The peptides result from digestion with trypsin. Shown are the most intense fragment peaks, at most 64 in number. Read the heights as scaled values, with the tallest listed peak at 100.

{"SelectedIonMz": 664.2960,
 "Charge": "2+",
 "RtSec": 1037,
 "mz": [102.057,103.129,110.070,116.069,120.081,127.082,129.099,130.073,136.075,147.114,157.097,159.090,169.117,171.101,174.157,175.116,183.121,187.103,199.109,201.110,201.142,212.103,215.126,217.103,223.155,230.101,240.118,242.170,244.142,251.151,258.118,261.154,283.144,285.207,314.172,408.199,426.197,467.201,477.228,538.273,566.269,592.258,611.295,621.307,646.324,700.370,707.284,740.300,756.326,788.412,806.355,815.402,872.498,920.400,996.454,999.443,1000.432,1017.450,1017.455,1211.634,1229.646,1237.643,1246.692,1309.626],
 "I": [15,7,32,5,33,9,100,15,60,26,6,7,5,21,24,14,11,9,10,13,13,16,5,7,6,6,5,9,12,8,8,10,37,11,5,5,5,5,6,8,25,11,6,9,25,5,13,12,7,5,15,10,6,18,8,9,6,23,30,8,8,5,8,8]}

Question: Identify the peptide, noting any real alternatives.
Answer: YFPNVDN(+0.98)TDNK
Estimated confidence: 95%

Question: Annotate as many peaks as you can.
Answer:
147.114	y1
261.154	y2
477.228	y4
592.258	y5
707.284	y6
806.355	y7
920.400	y8
1017.450	y9
408.199	b3
621.307	b5
999.443	y9-H2O
1000.432	y9-NH3
283.144	a2
426.197	int PNVD
120.081	imm(F)
136.075	imm(Y)